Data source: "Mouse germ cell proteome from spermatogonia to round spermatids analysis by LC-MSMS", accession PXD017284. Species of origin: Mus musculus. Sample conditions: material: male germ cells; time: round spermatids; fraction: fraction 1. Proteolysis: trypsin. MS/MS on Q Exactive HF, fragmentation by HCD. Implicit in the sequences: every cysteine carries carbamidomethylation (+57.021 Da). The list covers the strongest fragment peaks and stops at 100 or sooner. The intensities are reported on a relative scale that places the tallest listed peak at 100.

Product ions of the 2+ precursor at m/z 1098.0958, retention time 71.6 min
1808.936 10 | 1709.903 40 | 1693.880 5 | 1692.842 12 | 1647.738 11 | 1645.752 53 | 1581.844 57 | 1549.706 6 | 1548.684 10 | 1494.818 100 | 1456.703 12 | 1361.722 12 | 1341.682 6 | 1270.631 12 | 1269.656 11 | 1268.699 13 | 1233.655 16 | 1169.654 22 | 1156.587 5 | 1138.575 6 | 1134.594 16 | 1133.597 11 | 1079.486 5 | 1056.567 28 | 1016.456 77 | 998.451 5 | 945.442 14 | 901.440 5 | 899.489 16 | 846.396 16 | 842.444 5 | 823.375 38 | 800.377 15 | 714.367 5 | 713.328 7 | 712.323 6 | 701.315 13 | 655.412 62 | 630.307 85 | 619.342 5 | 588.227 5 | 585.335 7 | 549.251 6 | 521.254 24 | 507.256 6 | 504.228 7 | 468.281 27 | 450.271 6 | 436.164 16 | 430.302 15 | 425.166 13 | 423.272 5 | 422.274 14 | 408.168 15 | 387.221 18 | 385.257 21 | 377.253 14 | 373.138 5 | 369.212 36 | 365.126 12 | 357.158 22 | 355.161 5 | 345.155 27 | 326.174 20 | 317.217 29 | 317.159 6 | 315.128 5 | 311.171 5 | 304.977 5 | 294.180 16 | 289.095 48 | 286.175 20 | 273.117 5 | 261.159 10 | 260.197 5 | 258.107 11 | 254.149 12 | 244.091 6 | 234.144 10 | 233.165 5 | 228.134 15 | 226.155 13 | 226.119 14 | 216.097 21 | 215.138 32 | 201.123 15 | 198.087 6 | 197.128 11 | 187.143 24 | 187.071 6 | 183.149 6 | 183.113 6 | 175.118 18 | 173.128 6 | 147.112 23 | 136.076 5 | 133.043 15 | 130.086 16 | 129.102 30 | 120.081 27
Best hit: TLATVQSPEVITLQEAEPIR 99%
Modifications: none
Chemical formula: C96H163N25O33
Theoretical neutral mass: 2194.1845 Da
Precursor mass error: -3.4 ppm
Matched intensity: 28%
Protein: Meiotic recombination protein REC8 homolog (Rec8, Q8C5S7)
Species: Mus musculus
Neutral mass: 2194.177 Da
Residues the ladder does not order: T1-L2, P8-E9, T12-L13, A16-E17, P18-I19
Matched peaks: 1494.818 (y13), 1581.844 (y14), 1709.903 (y15), 369.212 (b4-H2O), 215.138 (b2), 1056.567 (y9), 468.281 (b5-H2O), 187.143 (a2), 1169.654 (y10), 385.257 (y3), 286.175 (b3), 387.221 (b4), 175.118 (y1), 1268.699 (y11), 197.128 (b2-H2O), 585.335 (y5), 842.444 (y7), 714.367 (y6)